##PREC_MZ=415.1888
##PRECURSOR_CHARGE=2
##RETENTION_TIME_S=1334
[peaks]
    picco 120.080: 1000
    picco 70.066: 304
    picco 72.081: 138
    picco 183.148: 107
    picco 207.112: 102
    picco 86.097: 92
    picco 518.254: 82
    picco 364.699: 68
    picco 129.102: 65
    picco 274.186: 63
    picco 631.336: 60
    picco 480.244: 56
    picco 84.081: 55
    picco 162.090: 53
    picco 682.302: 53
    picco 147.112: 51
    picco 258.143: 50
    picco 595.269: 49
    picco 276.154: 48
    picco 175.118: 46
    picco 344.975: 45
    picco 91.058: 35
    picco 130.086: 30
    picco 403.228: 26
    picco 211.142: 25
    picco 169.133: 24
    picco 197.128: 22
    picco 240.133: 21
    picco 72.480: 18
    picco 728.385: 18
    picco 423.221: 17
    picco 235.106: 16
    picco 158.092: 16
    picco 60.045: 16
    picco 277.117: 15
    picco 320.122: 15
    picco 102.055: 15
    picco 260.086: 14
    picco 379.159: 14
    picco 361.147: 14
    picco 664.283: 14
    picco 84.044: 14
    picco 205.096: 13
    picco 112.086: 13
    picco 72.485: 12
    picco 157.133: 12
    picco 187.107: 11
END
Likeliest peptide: FSN[+0.9840]GFEK
Confidence in the match: firm, 99%
Modified residues: deamidation on N3; Chemical formula: C38H52N8O13; Backbone bonds with an ion: 6 of 6; Protein match: 2-oxoacid:ferredoxin oxidoreductase, beta subunit (forB, A0A0K2G8D4); Precursor neutral mass: 828.363 Da; Residues the ladder does not order: none
Fragment annotation: 147.112: y1; 276.154: y2; 423.221: y3; 480.244: y4; 595.269: y5; 682.302: y6; 235.106: b2; 129.102: y1-H2O; 130.086: y1-NH3; 258.143: y2-H2O; 207.112: a2; 205.096: GF internal; 260.086: SN[+0.9840]G internal; 277.117: FE internal; 320.122: N[+0.9840]GF internal; 60.045: immonium S; 84.044: immonium E-H2O; 84.081: immonium K-NH3; 102.055: immonium E; 120.080: immonium F

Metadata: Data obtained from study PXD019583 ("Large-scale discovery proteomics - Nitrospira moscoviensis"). Biological source: Nitrospira moscoviensis. Deep discovery proteomics of the nitrite-oxidizing bacterium Nitrospira moscoviensis grown on nitrite in a membrane bioreactor, to confirm expression of a genome-scale metabolic model. A soluble/whole-cell protein digest was split into 8 high pH reversed-phase fractions, and a membrane protein fraction was digested with five protease schemes; each was injected in duplicate. The sample: run type: fraction series; strain: M-1; genome: NZ_CP011801.1; material: cells; medium: NOB mineral salts medium with nitrite; setting: membrane bioreactor, steady state; extract: soluble protein fraction, high pH reversed-phase fractionated; fraction: high pH fraction 1. The proteins had been digested by trypsin. Spectra from Q Exactive.